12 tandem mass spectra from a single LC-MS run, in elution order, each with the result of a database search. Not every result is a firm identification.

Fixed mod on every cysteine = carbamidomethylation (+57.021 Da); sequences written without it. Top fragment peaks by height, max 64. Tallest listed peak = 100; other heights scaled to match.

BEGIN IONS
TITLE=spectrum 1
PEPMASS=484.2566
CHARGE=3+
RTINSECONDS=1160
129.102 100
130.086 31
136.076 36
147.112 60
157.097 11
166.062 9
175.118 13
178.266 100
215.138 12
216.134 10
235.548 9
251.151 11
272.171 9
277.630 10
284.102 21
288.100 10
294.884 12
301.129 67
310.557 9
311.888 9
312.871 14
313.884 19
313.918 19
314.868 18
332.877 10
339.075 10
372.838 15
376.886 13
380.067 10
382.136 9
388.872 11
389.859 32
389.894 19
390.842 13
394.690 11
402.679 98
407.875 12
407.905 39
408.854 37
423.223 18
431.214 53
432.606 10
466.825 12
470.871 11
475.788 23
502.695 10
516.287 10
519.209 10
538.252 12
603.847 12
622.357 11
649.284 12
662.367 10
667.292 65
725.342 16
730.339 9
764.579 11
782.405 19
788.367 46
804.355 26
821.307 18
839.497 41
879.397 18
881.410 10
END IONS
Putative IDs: unidentified
Part of the spectrum fits: YHEDFEK [z=2] - y1 147.112, b2 301.129, y3 423.223, y4 538.252, y5 667.292, y6 804.355, b6 821.307

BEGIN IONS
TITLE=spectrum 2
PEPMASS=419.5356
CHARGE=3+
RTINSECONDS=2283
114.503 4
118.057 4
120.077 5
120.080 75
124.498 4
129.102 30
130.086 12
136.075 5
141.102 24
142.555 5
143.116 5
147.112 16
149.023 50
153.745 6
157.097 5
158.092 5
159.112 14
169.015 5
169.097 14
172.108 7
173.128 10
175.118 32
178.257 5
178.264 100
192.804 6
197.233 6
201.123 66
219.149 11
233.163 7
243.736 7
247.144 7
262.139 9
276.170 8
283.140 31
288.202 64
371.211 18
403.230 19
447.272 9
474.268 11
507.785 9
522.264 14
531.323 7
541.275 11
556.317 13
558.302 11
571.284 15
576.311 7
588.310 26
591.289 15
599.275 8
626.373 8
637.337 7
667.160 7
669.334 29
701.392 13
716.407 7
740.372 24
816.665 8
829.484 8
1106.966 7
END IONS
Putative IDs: unassigned

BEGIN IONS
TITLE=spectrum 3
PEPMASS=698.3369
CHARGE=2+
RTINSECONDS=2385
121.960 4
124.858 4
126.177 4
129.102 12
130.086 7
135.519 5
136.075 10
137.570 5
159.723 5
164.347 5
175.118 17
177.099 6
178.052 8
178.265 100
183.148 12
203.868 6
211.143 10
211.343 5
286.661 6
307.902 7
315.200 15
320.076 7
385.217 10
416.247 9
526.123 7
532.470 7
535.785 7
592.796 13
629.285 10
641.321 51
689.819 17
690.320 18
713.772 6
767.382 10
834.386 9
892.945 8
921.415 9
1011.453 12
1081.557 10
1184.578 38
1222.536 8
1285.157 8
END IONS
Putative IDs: no reliable match

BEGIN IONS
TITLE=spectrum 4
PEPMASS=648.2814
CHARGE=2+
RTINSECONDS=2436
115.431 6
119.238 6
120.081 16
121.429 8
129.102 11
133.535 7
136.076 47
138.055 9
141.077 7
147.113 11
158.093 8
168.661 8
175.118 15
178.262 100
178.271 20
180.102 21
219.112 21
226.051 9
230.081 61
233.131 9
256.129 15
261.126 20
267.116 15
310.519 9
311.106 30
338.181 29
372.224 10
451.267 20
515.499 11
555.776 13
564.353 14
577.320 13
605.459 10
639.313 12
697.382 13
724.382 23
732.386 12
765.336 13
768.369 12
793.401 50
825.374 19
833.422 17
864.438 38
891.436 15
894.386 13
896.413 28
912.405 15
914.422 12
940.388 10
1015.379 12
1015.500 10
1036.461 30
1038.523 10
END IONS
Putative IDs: unknown

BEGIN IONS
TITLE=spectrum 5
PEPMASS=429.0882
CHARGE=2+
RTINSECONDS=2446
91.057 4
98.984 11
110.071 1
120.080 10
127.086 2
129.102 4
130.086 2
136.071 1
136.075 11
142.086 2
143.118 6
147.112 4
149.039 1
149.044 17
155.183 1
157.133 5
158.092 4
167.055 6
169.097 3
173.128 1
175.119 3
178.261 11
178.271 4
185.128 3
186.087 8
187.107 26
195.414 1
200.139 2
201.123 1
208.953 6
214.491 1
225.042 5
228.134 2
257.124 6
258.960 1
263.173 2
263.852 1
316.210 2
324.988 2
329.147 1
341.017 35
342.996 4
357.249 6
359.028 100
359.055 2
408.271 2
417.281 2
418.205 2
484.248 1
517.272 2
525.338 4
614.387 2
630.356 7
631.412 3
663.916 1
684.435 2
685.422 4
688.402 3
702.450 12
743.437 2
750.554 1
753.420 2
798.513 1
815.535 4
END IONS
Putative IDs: no confident match

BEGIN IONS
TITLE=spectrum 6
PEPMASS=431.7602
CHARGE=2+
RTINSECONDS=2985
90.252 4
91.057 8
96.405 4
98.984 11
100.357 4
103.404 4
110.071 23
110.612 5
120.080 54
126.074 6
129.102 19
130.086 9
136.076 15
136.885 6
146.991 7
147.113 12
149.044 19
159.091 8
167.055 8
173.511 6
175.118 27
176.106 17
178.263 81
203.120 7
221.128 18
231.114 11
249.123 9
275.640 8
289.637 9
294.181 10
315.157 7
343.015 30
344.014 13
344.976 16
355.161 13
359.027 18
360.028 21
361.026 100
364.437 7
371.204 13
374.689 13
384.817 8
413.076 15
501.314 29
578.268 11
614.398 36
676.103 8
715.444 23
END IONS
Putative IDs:
#1 FTILNVR	likely
Peaks accounted for:
120.080 → imm. F
175.118 → y1
221.128 → a2
231.114 → b2-H2O
249.123 → b2
371.204 → y3-NH3
501.314 → y4
614.398 → y5
715.444 → y6

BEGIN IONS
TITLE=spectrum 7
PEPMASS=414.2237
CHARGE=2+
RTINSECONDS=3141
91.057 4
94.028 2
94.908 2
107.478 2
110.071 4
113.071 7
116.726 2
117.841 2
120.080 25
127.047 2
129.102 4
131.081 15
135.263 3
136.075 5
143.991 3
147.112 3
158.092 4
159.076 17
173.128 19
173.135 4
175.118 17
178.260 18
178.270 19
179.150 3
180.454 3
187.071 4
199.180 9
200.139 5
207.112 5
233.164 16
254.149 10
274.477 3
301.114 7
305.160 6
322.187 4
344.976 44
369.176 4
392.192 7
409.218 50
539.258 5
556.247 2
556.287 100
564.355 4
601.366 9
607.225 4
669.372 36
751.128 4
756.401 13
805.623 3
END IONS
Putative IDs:
#1 ASLFSFR	near certain
Peaks accounted for:
120.080 → imm. F
131.081 → a2
158.092 → y1-NH3
159.076 → b2
175.118 → y1
254.149 → b3-H2O
305.160 → y2-NH3
322.187 → y2
392.192 → y3-NH3
409.218 → y3
539.258 → y4-NH3
556.287 → y4
669.372 → y5
756.401 → y6

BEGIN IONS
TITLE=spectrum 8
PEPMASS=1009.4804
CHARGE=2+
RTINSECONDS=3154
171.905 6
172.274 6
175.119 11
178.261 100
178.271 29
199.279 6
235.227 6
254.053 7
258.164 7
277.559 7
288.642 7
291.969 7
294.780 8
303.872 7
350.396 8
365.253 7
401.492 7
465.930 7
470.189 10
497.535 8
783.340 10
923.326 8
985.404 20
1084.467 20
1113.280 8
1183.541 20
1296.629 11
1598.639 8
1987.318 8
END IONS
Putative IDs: no confident match

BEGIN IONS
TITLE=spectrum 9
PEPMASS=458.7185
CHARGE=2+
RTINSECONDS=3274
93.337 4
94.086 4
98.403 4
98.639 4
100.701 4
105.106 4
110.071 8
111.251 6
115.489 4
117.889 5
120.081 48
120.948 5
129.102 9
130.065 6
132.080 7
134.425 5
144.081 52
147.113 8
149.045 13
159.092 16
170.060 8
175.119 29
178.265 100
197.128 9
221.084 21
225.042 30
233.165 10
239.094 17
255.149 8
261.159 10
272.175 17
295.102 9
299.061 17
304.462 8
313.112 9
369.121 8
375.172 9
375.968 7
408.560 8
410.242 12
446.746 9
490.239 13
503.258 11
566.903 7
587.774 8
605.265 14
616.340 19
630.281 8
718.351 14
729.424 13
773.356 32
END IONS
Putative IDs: not identified

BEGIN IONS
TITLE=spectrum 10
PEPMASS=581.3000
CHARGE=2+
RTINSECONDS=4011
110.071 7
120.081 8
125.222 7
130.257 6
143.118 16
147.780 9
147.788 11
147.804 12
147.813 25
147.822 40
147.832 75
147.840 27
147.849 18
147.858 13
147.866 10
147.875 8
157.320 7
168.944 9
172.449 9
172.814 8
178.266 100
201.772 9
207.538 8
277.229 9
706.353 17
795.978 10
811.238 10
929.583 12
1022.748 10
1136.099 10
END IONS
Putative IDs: unassigned

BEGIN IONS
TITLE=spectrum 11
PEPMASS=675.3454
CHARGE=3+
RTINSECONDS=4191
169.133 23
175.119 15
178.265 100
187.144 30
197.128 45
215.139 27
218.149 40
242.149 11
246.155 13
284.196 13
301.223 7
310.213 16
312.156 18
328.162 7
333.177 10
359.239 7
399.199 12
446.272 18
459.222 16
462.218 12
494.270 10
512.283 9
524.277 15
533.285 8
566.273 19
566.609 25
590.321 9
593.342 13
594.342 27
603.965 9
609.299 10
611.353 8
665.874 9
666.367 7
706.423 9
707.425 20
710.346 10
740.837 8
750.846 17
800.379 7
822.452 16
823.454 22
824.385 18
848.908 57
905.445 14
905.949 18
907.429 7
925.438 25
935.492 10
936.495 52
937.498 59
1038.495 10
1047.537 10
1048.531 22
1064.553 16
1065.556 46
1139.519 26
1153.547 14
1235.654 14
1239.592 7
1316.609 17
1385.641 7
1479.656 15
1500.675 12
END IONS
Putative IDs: no reliable match
Part of the spectrum fits: GAQAAIVVYDITNTDTFAR [z=3] - y1 175.119, y2 246.155, b4 328.162, b5 399.199, y4 494.270, b6 512.283, y5 609.299, b7 611.353, y6 710.346, y7 824.385, y8 925.438, y10 1153.547, y11 1316.609

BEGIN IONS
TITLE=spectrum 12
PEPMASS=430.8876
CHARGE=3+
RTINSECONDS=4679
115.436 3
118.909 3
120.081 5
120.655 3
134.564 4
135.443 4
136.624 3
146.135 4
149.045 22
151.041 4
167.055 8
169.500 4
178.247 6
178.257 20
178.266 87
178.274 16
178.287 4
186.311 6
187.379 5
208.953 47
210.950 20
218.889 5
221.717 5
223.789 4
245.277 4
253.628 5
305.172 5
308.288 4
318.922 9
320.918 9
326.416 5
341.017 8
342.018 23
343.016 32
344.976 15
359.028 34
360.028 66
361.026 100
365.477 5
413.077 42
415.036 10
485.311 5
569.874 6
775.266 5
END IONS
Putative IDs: none found

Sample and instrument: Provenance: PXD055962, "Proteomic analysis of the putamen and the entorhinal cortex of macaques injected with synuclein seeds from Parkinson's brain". Baboons were injected in the striatum with small or large alpha-synuclein proteopathic seeds purified from Parkinson's disease brains to study prion-like spreading in primates. Proteomics of the putamen (local) and entorhinal cortex (distant) was performed to assess temporal and spatial responses to seed injection. The enzyme used for digestion was trypsin. The spectra come from Orbitrap Fusion Lumos, and fragmentation was by HCD.